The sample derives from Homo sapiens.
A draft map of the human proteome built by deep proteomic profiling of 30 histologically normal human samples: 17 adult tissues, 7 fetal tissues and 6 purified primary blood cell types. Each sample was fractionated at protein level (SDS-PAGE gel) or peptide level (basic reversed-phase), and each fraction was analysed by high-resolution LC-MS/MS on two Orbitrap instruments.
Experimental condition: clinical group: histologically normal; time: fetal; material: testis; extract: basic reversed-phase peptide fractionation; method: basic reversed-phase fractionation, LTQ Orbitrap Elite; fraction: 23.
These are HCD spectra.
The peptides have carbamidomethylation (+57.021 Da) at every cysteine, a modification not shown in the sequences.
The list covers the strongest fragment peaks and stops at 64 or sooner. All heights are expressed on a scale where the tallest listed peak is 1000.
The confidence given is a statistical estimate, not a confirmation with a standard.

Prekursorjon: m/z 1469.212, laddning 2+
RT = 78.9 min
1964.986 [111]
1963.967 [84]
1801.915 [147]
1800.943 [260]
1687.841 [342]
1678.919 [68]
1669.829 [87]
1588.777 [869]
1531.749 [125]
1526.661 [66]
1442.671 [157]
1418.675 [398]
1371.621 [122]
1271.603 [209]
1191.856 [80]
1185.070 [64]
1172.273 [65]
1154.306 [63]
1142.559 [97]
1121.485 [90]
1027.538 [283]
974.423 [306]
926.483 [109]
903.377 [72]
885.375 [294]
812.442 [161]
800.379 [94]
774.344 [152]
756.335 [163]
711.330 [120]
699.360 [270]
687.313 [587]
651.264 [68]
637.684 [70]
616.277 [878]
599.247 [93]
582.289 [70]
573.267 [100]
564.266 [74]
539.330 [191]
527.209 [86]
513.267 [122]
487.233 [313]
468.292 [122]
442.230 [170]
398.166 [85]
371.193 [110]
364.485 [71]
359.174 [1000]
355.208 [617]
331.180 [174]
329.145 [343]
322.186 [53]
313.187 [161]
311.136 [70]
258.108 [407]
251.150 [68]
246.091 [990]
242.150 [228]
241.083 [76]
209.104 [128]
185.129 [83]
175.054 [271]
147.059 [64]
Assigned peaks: [(359.174, "b3"), (246.091, "b2"), (616.277, "b5"), (1588.777, "y14"), (355.208, "y3"), (687.313, "b6"), (258.108, "QE internal"), (1418.675, "y12"), (329.145, "QEA internal"), (1687.841, "y15"), (487.233, "b4"), (974.423, "b9"), (885.375, "b8-H2O"), (1027.538, "y9"), (175.054, "b1"), (699.360, "y6"), (1800.943, "y16"), (242.150, "LQ internal"), (1271.603, "y11"), (539.330, "y5"), (331.180, "a3"), (442.230, "ALQE internal"), (756.335, "b7-H2O"), (313.187, "ALQ internal"), (812.442, "y7"), (774.344, "b7"), (209.104, "HA internal"), (1531.749, "y13"), (468.292, "y4"), (371.193, "LQE internal"), (926.483, "y8"), (1142.559, "y10"), (599.247, "b5-NH3"), (1669.829, "y15-H2O"), (185.129, "AL internal"), (903.377, "b8"), (311.136, "QEA-H2O internal"), (251.150, "IH internal"), (147.059, "a1"), (322.186, "AIH internal")]
ID: [Carbamyl]-MALQEASEAYLVGLFEDTNLCAIHAK [almost certain, 99%]
Mods: carbamylation on the N-terminus | Chemical formula: C128H201N33O42S2 | Bonds covered: 23 of 25 | Taxon: Homo sapiens | Measured neutral mass: 2936.409 Da